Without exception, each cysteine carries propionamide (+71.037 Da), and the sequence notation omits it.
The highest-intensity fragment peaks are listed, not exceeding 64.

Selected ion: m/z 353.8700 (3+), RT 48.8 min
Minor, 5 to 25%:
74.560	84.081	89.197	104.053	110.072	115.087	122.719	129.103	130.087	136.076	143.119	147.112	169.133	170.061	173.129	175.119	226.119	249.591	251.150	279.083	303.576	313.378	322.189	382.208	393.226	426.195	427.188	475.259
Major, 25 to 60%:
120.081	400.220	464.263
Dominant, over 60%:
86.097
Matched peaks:
y1	175.119
y2	322.189
y3	393.226
y4	464.263
b4	400.220
b4-H2O	382.208
imm(L/I)	86.097
imm(F)	120.081
Ranked matches:
* QTIGPVAAFR - 99%
Mods: none
Theoretical neutral mass: 1058.5873 Da
Explained intensity: 52%
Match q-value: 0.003
Source protein: Acyl-CoA synthetase short-chain family member 3, mitochondrial (ACSS3, A7MB45)
Protein positions: 624-633
Species: Bos taurus

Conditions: organism=Bos taurus. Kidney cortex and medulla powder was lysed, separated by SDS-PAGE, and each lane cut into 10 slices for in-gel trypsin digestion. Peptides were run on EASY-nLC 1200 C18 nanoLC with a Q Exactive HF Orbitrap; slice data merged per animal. The proteins were cleaved with trypsin. Instrument used: Q Exactive HF.